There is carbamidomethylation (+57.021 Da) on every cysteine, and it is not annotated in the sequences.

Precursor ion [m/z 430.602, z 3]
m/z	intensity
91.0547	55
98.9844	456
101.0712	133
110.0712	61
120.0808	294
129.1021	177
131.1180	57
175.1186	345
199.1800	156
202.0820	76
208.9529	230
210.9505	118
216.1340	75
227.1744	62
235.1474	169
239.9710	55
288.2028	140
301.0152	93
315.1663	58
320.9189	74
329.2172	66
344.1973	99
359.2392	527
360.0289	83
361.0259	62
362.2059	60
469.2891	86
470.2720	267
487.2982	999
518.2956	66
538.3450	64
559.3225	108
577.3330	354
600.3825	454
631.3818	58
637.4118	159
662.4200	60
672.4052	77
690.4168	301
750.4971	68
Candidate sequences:
1. SKITFLLQAIR (confident, 99%)
Chemical formula: C60H104N16O15; Theoretical neutral mass: 1288.7867 Da; Bonds covered: 8 of 10; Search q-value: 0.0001; Organism: Mus musculus
Annotated peaks: 101.0712 -> imm(Q), 120.0808 -> imm(F), 175.1186 -> y1, 199.1800 -> int(LL-28), 216.1340 -> b2, 227.1744 -> int(LL), 288.2028 -> y2, 329.2172 -> b3, 344.1973 -> int(ITF-18), 359.2392 -> y3, 362.2059 -> int(ITF), 469.2891 -> y4-18, 470.2720 -> y4-17, 487.2982 -> y4, 559.3225 -> b5-18, 577.3330 -> b5, 600.3825 -> y5, 662.4200 -> a6, 672.4052 -> b6-18, 690.4168 -> b6

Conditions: The material is from Mus musculus. Conditions of this sample: material: macrophages; treatment: lipopolysaccharide; extract: K-ε-GG ubiquitin remnant peptide enrichment. The peptides result from digestion with trypsin. Fragment spectra were generated by HCD and measured on Q Exactive.